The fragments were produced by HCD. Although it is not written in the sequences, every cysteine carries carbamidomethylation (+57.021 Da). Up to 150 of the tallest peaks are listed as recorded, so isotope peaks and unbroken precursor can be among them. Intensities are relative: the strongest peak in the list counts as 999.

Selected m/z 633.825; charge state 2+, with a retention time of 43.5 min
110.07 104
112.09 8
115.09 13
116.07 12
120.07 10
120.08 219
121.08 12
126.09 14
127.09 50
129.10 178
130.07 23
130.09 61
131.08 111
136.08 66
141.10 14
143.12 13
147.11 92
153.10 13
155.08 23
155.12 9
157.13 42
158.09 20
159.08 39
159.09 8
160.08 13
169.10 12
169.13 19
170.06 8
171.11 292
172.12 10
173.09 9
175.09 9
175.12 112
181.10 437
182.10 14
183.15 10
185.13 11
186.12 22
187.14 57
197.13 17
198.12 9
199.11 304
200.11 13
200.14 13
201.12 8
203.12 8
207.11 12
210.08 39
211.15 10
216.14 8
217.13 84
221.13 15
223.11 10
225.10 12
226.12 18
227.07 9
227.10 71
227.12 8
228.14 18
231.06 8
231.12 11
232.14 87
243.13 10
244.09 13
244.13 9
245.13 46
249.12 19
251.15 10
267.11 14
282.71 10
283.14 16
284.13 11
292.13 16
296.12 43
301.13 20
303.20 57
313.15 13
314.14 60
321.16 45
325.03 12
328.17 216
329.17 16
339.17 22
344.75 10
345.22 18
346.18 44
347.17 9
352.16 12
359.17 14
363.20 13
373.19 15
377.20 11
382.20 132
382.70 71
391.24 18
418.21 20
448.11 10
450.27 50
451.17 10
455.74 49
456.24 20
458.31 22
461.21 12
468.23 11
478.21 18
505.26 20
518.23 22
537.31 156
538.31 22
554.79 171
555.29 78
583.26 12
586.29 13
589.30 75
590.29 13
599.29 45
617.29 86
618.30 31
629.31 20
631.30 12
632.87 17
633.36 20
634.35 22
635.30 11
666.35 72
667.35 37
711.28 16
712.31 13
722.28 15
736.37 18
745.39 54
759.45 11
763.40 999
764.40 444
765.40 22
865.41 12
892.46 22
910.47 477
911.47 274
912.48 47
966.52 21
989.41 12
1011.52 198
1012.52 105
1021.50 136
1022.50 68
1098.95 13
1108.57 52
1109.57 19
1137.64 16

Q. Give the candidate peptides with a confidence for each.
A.
1. SAPTFPESFGVK, 99%

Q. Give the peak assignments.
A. y7 at 763.40, y8 at 910.47, y7 iso1 at 764.40, internal-PT-H2O at 181.10, internal-PT at 199.11, internal-PT-CO at 171.11, y8 iso1 at 911.47, imm. F at 120.08, internal-PTF-H2O at 328.17, y9 at 1011.52, y1-H2O at 129.10, y10 2+ at 554.79, y5 at 537.31, y7 2+ at 382.20, a2 at 131.08, y9 iso1 at 1012.52, y1 at 147.11, internal-PESFGV at 617.29, internal-FP-CO at 217.13, y10 2+ iso1 at 555.29, y6 at 666.35, y7 2+ iso1 at 382.70, internal-PE at 227.10, y1-NH3 at 130.09, internal-PES at 314.14, y3 at 303.20, y7-H2O at 745.39, y10 at 1108.57, y4 at 450.27, y8 2+ at 455.74, y8 iso2 at 912.48, internal-FP at 245.13, internal-PTF at 346.18, internal-PES-H2O at 296.12, b2 at 159.08, y6 iso1 at 667.35, y8-H2O at 892.46, internal-PESFG at 518.23, y5 iso1 at 538.31, b4-H2O at 339.17, y7 iso2 at 765.40, y8 2+ iso1 at 456.24, y10 iso1 at 1109.57, internal-TF at 249.12, a3 at 228.14, internal-PTF-H2O iso1 at 329.17, internal-SFG at 292.13, internal-TF-CO at 221.13, internal-AP-CO at 141.10, internal-PT-H2O iso1 at 182.10, internal-PT iso1 at 200.11, imm. F iso1 at 121.08, internal-FPES at 461.21, internal-AP at 169.10, internal-TF-H2O at 231.12, internal-PT-CO iso1 at 172.12

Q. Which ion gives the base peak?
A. m/z 763.40 is identified as y7, representing the last 7 residues (PESFGVK), charge 1+.